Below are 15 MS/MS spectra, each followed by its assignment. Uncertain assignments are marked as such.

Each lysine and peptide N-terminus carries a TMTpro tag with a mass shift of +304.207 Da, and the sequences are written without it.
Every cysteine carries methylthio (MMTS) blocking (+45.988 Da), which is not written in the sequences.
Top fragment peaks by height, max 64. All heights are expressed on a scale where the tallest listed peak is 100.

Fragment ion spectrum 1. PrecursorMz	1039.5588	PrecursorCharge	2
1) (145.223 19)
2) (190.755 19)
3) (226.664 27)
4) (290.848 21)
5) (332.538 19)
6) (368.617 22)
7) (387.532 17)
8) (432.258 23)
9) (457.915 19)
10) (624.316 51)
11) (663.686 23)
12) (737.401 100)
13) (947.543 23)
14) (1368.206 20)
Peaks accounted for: b4 737.401; b3 624.316; b6 947.543
Leading candidate: CGILPISQESLLLGDVA, probability 0.60
Measured neutral mass: 2077.103 Da

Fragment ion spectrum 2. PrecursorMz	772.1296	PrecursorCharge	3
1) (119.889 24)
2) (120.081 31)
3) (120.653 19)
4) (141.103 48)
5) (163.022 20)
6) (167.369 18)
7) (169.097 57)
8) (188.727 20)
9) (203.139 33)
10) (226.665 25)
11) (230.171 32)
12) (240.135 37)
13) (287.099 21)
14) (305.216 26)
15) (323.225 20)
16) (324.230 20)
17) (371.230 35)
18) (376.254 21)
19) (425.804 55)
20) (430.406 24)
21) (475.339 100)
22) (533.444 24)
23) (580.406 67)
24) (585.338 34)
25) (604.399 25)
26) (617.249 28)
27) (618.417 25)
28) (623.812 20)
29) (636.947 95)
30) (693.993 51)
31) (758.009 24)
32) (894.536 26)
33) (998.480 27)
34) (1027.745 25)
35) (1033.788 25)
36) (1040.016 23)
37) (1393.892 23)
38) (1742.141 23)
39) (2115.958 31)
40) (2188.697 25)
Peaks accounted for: b3^2 475.339; b6^2 636.947; b5^2 580.406; b2^2 425.804; internal APA 240.135; y4 371.230; y2 203.139; whole tag 305.216; b8^2 758.009; internal PLL 324.230
Leading candidate: KLVPLLLEDGGEAPAAL, probability 0.90
Molecular formula: C94[13C]14H182N20[15N]4O30; Precursor error: -5.8 ppm; Backbone bonds with an ion: 7 of 16; Source protein: Cytoplasmic dynein 1 heavy chain 1 (DYNC1H1, Q14204); Protein's organism: Homo sapiens; Measured neutral mass: 2313.367 Da; Cleavage: one end was not made by the enzyme

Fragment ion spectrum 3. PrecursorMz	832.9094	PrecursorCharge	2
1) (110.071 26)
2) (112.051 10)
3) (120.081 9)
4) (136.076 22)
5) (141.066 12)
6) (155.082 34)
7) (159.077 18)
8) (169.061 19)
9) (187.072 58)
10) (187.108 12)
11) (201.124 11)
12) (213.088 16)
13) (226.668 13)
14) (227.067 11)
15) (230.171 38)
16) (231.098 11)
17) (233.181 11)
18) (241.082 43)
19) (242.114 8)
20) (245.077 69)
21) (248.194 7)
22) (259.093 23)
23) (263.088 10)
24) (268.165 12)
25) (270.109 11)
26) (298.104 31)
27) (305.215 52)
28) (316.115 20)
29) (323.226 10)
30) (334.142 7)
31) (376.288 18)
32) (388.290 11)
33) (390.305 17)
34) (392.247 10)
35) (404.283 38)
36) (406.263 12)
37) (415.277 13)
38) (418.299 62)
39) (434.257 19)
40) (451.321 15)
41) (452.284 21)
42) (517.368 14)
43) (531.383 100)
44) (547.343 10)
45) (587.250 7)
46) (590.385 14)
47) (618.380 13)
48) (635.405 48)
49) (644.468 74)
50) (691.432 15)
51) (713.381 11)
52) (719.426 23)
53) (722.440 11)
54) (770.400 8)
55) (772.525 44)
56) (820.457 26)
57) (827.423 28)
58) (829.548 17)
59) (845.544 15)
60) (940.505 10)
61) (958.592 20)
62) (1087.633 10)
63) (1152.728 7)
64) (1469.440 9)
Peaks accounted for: b2 531.383; b3 644.468; y2-H2O 245.077; b1 418.299; whole tag 305.215; b4 772.525; internal GEE-H2O 298.104; internal GEE 316.115; b6 958.592; a1 390.305; b5 829.548; b7 1087.633; y2 263.088
Leading candidate: LLLQGEEEGEED, probability 0.99
Molecular formula: C64[13C]7H114N14[15N]2O29; Precursor error: -4.2 ppm; Backbone bonds with an ion: 8 of 11; Source protein: Transcriptional activator protein Pur-alpha (PURA, Q00577); Protein's organism: Homo sapiens; Measured neutral mass: 1663.804 Da; Cleavage: one end was not made by the enzyme

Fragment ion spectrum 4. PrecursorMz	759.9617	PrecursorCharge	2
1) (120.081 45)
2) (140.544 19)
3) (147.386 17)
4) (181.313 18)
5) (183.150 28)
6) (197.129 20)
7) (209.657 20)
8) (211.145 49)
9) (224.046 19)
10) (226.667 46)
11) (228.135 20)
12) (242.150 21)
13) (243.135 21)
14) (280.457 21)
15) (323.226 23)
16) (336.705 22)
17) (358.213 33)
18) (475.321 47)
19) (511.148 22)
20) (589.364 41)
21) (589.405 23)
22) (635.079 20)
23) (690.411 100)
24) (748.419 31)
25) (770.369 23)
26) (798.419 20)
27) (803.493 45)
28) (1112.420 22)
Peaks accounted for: b4 690.411; b2 475.321; b5 803.493; Imm-F 120.081; b3 589.364; internal PLF 358.213; y2-NH3 243.135; y2-H2O 242.150
Leading candidate: GLNTIPLFVQL, probability 0.65
Measured neutral mass: 1517.909 Da

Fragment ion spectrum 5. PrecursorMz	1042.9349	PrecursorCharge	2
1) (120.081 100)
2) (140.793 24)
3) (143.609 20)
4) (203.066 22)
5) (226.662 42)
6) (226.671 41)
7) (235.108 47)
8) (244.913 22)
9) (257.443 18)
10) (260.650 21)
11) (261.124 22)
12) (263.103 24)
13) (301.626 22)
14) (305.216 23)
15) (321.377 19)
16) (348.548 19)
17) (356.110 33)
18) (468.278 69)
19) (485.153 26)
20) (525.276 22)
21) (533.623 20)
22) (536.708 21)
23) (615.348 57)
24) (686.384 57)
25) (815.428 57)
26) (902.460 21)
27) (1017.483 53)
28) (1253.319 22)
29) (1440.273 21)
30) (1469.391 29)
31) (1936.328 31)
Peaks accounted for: Imm-F 120.081; b1 468.278; b3 686.384; b2 615.348; b4 815.428; b6 1017.483; internal DF-CO 235.108; internal DF 263.103; whole tag 305.216; internal SD 203.066; b5 902.460
Leading candidate: YFAESDEEEDDVDFA, probability 0.85
Molecular formula: C85[13C]7H126N16[15N]2O37; Precursor error: -7.4 ppm; Backbone bonds with an ion: 6 of 14; Source protein: DNA topoisomerase 2-beta (TOP2B, Q02880); Protein's organism: Homo sapiens; Measured neutral mass: 2083.855 Da; Cleavage: one end was not made by the enzyme

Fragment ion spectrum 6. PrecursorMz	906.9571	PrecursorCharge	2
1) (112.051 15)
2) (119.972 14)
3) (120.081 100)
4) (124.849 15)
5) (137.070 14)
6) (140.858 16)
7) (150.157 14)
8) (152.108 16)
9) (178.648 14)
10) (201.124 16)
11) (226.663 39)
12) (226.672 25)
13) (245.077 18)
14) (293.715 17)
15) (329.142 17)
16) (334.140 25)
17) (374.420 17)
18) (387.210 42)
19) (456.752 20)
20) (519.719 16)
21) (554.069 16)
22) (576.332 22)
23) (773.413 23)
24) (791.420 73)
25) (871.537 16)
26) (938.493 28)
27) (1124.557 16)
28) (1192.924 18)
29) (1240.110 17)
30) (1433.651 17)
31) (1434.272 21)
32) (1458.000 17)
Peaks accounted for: Imm-F 120.081; b5 791.420; b6 938.493; internal FAD 334.140; b5-H2O 773.413; b3 576.332; b8 1124.557; y2-H2O 201.124
Leading candidate: GVDNTFADELVELS, probability 0.70
Measured neutral mass: 1811.900 Da

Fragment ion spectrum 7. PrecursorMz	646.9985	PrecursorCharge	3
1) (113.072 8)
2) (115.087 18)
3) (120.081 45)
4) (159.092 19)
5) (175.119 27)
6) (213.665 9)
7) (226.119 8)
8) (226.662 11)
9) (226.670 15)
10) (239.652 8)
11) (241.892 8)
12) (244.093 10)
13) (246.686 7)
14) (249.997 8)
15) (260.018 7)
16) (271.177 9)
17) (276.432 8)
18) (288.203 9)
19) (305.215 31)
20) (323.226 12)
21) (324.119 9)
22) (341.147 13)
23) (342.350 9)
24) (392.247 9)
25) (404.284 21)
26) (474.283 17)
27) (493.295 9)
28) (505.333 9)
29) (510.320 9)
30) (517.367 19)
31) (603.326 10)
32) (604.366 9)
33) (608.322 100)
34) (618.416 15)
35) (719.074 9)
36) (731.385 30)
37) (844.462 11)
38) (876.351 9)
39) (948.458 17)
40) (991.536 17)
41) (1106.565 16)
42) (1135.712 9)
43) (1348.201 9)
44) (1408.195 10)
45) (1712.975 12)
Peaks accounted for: b3 608.322; Imm-F 120.081; whole tag 305.215; y5 731.385; y1 175.119; Imm-W 159.092; y7 991.536; y3 474.283; b6 948.458; y8 1106.565; internal DPQ 341.147; y6 844.462; y4 603.326; internal QD 244.093; y2 288.203; b1 392.247; b2 493.295; y2-NH3 271.177; internal PQ 226.119
Leading candidate: STDPQDFIQEWLR, probability 0.99
Molecular formula: C81[13C]7H132N20[15N]2O27; Precursor error: -3.7 ppm; Backbone bonds with an ion: 11 of 12; Source protein: SWI/SNF-related matrix-associated actin-dependent regulator of chromatin subfamily D member 2 (SMARCD2, Q92925); Protein's organism: Homo sapiens; Measured neutral mass: 1937.974 Da; Cleavage: one end was not made by the enzyme

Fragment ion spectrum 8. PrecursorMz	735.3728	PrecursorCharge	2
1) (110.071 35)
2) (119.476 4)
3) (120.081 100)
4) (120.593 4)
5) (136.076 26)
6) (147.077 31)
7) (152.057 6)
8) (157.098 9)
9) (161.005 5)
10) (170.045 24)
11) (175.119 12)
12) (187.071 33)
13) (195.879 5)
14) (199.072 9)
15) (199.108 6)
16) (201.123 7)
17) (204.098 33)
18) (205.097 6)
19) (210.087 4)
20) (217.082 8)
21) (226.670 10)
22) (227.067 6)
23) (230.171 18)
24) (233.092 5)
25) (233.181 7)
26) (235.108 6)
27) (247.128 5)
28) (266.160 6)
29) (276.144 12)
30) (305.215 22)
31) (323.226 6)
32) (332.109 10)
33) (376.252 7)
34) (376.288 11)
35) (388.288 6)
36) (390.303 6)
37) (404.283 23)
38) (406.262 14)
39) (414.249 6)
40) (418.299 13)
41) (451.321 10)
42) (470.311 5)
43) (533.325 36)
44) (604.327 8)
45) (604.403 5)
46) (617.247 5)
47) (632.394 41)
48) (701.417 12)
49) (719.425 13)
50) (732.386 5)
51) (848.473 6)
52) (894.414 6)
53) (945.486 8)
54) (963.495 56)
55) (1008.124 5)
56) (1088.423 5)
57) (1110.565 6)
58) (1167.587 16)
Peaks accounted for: Imm-F 120.081; b6 963.495; b3 632.394; b2 533.325; y2 204.098; y2-NH3 187.071; y1 147.077; b1 404.283; whole tag 305.215; b8 1167.587; b4 719.425; b4-H2O 701.417; a1 376.288; internal SED 332.109; internal SE-H2O 199.072; internal GV 157.098; b6-H2O 945.486; internal SE 217.082; b7 1110.565; b5 848.473; internal FG 205.097; a3 604.403
Leading candidate: VEVSEDFGVGQ, probability 0.99
Molecular formula: C58[13C]7H101N13[15N]2O23; Precursor error: -4.1 ppm; Backbone bonds with an ion: 10 of 10; Source protein: Cadherin-1 (CDH1, P12830); Protein's organism: Homo sapiens; Measured neutral mass: 1468.731 Da; Cleavage: one end was not made by the enzyme

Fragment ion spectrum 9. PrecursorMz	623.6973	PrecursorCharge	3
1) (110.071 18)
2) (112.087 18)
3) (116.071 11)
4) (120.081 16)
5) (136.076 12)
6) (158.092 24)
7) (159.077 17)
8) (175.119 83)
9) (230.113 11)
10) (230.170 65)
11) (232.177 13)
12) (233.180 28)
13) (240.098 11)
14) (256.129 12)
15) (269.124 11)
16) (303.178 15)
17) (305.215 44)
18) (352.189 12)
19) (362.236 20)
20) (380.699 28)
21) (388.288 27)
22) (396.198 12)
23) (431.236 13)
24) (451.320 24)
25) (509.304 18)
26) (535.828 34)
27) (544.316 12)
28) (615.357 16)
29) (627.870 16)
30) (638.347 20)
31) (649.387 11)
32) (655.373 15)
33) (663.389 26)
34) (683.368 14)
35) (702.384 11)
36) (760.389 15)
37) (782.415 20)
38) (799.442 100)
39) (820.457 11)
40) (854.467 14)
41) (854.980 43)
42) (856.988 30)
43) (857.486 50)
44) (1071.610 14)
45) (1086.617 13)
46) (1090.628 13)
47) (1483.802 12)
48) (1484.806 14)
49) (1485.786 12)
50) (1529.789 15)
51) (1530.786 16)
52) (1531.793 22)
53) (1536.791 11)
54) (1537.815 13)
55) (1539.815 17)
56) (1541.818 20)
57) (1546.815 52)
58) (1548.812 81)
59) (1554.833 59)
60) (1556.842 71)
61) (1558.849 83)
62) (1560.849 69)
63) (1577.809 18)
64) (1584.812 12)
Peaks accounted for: y7 799.442; y1 175.119; whole tag 305.215; b4^2 535.828; b7^2 663.389; y1-NH3 158.092; b1 362.236; b3 638.347; y7-NH3 782.415; b2 509.304; Imm-R-NH3 112.087; y5 615.357; Imm-F 120.081; b6^2 627.870; y2 303.178; y3 431.236; internal PSA 256.129; y4 544.316; y6 702.384
Leading candidate: GFEKPSAIQQR, probability 0.99
Molecular formula: C71[13C]14H139N19[15N]4O23; Precursor error: -3.5 ppm; Backbone bonds with an ion: 10 of 10; Measured neutral mass: 1868.070 Da; Cleavage: one end was not made by the enzyme

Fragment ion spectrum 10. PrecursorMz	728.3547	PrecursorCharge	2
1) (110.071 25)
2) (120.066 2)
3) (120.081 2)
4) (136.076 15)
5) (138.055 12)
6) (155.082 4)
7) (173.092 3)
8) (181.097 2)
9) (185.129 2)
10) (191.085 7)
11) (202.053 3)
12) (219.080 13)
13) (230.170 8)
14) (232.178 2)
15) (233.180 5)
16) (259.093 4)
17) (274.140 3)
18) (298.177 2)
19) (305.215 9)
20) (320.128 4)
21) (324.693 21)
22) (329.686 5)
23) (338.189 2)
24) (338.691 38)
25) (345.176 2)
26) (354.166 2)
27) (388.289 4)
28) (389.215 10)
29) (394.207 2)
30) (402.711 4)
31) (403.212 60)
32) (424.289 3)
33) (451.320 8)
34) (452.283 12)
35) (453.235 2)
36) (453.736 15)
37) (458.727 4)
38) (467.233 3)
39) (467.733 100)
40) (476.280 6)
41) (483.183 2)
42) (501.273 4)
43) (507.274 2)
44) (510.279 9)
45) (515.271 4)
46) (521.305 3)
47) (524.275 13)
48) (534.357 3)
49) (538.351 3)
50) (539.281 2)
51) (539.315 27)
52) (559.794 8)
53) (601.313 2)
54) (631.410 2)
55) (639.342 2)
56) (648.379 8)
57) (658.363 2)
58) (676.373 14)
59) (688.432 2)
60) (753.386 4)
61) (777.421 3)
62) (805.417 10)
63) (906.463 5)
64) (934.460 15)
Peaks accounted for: b5^2 467.733; b2 539.315; Imm-H 110.071; b5 934.460; b3 676.373; internal AM[+15.9949] 219.080; b6^2 524.275; b1 452.283; b4 805.417; whole tag 305.215; a3 648.379; b7^2 559.794; internal AM[+15.9949]-CO 191.085; a5 906.463; b5-H2O^2 458.727; internal EE 259.093; y3-H2O 320.128; b6-H2O^2 515.271; b2-H2O 521.305; a1 424.289; y3-CH4SO 274.140; a4 777.421; y2-H2O 173.092; y4-CH4SO 345.176; internal SHEE 483.183; b3-H2O 658.363; Imm-F 120.081; y1 120.066; internal IA 185.129
Leading candidate: FSHEEIAM[+15.9949]AT, probability 0.99
Molecular formula: C57[13C]7H99N13[15N]2O21S; Precursor error: -6.0 ppm; Backbone bonds with an ion: 8 of 9; Source protein: Fructose-bisphosphate aldolase A (ALDOA, P04075); Protein's organism: Homo sapiens; Measured neutral mass: 1454.695 Da; Cleavage: one end was not made by the enzyme

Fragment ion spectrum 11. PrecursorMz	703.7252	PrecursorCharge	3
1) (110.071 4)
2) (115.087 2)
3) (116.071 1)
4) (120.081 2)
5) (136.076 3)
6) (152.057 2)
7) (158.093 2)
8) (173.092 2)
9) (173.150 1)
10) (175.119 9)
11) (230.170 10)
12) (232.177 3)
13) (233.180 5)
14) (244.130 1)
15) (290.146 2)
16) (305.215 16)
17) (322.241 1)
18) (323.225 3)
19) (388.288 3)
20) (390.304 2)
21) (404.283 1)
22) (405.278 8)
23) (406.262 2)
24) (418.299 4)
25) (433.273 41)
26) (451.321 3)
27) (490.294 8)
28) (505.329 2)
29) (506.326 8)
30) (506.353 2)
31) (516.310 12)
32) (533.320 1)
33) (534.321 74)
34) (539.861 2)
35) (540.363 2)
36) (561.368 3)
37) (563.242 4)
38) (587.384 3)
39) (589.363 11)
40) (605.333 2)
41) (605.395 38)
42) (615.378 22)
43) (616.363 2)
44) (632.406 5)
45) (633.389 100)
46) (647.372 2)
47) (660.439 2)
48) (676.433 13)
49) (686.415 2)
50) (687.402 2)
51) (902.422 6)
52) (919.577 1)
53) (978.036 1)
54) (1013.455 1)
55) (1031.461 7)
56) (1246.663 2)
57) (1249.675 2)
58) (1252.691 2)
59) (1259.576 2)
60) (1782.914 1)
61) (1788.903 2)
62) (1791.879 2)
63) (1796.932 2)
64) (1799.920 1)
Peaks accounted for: whole tag 305.215; y1 175.119; y9 1031.461; y8 902.422; y5 563.242; b1 418.299; y2 290.146; y1-NH3 158.093; b4^2 iso1 540.363; a1 390.304; b4^2 539.861; y11 1259.576; y9-H2O 1013.455
Leading candidate: IKIDEPLEGSEDR, probability 0.90
Molecular formula: C79[13C]14H155N19[15N]4O31; Precursor error: -3.4 ppm; Backbone bonds with an ion: 7 of 12; Source protein: Heterogeneous nuclear ribonucleoprotein K (HNRNPK, P61978); Protein's organism: Homo sapiens; Measured neutral mass: 2108.154 Da; Cleavage: one end was not made by the enzyme

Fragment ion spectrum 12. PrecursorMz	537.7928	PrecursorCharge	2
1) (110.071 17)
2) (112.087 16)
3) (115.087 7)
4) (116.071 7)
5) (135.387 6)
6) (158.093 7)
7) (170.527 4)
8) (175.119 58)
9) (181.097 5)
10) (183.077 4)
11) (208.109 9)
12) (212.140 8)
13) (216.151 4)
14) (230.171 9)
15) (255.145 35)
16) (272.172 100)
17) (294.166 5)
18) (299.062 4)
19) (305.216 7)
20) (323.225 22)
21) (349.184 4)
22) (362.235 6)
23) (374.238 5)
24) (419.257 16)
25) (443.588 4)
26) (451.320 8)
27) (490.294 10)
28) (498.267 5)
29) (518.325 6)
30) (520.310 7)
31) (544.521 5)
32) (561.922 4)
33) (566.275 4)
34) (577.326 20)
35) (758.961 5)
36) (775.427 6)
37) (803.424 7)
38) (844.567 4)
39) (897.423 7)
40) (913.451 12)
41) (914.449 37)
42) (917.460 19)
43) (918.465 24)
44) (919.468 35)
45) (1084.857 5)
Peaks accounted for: y2 272.172; y1 175.119; y2-NH3 255.145; b3 577.326; Imm-R-NH3 112.087; b2 490.294; y1-NH3 158.093; b5 803.424; whole tag 305.216; a5 775.427; b1 362.235; y4 498.267
Leading candidate: GQSPEPR, probability 0.95
Molecular formula: C39[13C]7H76N12[15N]2O15; Precursor error: -7.4 ppm; Backbone bonds with an ion: 5 of 6; Source protein: UPF0598 protein C8orf82 (C8orf82, Q6P1X6); Protein's organism: Homo sapiens; Measured neutral mass: 1073.571 Da; Cleavage: one end was not made by the enzyme

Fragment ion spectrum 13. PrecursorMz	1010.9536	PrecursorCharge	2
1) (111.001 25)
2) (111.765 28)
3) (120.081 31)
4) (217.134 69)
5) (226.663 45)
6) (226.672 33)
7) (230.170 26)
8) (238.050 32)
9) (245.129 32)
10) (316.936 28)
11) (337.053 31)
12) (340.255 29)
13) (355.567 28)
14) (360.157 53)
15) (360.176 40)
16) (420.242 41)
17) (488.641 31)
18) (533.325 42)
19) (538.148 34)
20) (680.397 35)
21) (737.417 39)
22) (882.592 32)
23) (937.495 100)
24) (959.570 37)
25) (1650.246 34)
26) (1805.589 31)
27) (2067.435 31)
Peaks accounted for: b6 937.495; internal PFD 360.157; b2 533.325; b1 420.242; b4 737.417; b3 680.397; Imm-F 120.081
Leading candidate: DLFGAEPFDPFNCGAA, probability 0.85
Molecular formula: C85[13C]7H130N18[15N]2O27S2; Precursor error: -5.2 ppm; Backbone bonds with an ion: 5 of 15; Source protein: PTB domain-containing engulfment adapter protein 1 (GULP1, Q9UBP9); Protein's organism: Homo sapiens; Measured neutral mass: 2019.893 Da; Cleavage: one end was not made by the enzyme

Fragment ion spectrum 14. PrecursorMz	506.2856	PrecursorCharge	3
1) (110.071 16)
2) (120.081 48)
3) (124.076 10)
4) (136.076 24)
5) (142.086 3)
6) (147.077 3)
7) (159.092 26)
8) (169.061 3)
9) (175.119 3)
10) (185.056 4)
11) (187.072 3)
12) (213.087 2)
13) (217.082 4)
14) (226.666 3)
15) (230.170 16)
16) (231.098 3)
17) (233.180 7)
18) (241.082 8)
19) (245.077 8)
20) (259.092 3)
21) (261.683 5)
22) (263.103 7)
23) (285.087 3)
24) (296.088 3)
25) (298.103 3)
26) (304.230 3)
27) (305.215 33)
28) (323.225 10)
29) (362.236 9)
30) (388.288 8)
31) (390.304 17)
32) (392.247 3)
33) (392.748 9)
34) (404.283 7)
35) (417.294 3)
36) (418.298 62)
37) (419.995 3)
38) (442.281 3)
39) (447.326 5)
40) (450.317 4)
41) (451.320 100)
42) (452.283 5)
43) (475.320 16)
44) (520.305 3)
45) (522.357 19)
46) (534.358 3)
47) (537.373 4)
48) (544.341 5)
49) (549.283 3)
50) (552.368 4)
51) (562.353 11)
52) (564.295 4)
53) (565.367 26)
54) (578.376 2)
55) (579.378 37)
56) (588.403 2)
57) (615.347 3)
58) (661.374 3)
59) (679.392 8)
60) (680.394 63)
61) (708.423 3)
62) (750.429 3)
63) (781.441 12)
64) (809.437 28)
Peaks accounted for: y1 451.320; b3 680.394; b1 418.298; Imm-F 120.081; y3 579.378; whole tag 305.215; b4 809.437; b2 565.367; y2 522.357; a1 390.304; a4 781.441; y3-NH3 562.353; internal DE 245.077; internal EE-H2O 241.082; internal FD 263.103; y2^2 261.683; a2 537.373; internal DE-CO 217.082; internal EE 259.092; y4 708.423; internal EG 187.072; internal EG-H2O 169.061; internal EE-CO 231.098
Leading candidate: LFDEEGAK, probability 0.99
Molecular formula: C56[13C]14H111N11[15N]4O21; Precursor error: -5.3 ppm; Backbone bonds with an ion: 7 of 7; Measured neutral mass: 1515.835 Da; Cleavage: one end was not made by the enzyme

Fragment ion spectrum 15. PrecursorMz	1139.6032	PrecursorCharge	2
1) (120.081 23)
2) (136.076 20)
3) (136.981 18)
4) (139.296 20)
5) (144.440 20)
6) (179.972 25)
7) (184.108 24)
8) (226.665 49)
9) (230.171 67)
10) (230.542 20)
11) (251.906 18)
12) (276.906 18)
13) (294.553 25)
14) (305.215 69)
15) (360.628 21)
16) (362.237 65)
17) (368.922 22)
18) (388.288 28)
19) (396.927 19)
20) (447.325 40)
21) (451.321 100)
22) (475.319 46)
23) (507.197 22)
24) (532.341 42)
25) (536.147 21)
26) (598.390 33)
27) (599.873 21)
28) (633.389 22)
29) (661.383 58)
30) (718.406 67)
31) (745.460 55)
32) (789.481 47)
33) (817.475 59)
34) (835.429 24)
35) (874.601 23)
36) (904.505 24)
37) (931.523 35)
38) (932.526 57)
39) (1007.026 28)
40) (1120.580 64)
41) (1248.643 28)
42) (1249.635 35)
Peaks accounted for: y1 451.321; whole tag 305.215; b5 718.406; b1 362.237; b9 1120.580; b6 817.475; b4 661.383; y3 745.460; a6 789.481; b2 475.319; b3 532.341; a2 447.325; y5 931.523; y2 598.390; b10 1248.643; b7 904.505; Imm-F 120.081; a4 633.389
Leading candidate: GLGEGVSTDQVGEFFK, probability 0.99
Molecular formula: C90[13C]14H162N20[15N]4O32; Precursor error: -9.6 ppm; Backbone bonds with an ion: 13 of 15; Source protein: TATA-binding protein-associated factor 2N (TAF15, Q92804); Protein's organism: Homo sapiens; Measured neutral mass: 2277.192 Da; Cleavage: one end was not made by the enzyme

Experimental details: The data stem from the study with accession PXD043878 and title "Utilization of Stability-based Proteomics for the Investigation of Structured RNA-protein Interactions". Source organism: Homo sapiens. Recorded for this sample: strain: LNCaP; material: nuclear lysate. Protein digestion was performed with trypsin. Recorded with HCD fragmentation (instrument: Orbitrap Exploris 480).